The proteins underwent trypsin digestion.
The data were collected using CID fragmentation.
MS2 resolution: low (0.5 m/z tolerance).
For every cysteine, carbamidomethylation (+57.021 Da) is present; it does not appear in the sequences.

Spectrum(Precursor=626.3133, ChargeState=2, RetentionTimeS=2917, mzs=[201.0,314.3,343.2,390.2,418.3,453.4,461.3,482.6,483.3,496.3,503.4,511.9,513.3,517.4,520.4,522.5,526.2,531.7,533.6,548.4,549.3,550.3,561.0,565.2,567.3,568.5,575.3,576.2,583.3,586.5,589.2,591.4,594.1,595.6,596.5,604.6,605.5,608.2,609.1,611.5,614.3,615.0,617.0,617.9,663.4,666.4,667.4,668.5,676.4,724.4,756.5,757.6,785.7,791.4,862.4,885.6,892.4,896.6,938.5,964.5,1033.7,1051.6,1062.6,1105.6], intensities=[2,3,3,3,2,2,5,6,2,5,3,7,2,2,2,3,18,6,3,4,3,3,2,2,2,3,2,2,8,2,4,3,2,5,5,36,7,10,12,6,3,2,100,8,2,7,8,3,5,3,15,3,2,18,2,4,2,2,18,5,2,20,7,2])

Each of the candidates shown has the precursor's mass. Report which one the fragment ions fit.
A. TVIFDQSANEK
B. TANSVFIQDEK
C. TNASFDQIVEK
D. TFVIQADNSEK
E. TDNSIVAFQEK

Which one? A, TVIFDQSANEK. In terms of matched b and y ions, the counts are 13 for A, 4 for B, 3 for C, 6 for D and 5 for E.

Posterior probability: 99%
Labelled peaks: b3 314.3, y3 390.2, y9++ 526.2, prec-H2O++ 617.0, y7 or b7 791.4, b8 862.4, y8 938.5, y9-H2O 1033.7, y9 1051.6, b10 1105.6